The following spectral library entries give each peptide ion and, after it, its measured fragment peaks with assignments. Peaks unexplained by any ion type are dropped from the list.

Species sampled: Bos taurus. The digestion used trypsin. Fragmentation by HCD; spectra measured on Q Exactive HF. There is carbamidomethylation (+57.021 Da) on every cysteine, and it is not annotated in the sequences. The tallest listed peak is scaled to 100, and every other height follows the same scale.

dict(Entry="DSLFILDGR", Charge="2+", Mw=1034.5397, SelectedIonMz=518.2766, masses=[175.071, 175.118, 203.066, 232.140, 298.139, 316.149, 347.167, 460.251, 573.333, 720.405], heights=[15.9, 29.5, 28.7, 94.9, 52.7, 30.2, 23.0, 65.3, 87.5, 100.0], assignment=["a2", "y1", "b2", "y2", "b3-H2O", "b3", "y3", "y4", "y5", "y6"])
Probability: 99%